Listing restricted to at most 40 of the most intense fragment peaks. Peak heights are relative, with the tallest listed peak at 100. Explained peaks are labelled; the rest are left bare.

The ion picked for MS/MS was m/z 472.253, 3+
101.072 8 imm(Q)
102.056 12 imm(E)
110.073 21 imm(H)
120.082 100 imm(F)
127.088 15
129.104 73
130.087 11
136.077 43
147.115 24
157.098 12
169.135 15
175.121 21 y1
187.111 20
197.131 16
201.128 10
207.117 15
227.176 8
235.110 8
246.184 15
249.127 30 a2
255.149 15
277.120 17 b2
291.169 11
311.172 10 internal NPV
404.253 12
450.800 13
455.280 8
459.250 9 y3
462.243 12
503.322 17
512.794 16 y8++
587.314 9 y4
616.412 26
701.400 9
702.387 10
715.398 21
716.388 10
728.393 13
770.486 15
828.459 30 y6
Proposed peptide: FENPVLQQHFR
Est. probability: 99%
Alternatives: none in contention
PTMs: none | Elemental formula: C65H95N19O17 | Calculated mass: 1413.7153 Da | Intensity explained: 37% | Taxon: Homo sapiens | Precursor neutral mass: 1413.737 Da | Termini: one end was not made by the enzyme

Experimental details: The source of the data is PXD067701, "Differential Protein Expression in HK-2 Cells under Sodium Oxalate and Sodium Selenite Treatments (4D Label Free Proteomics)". Species sampled: Homo sapiens. Recorded for this sample: strain: HK-2; material: cells. The digest was prepared with trypsin. Setup: Q Exactive, HCD.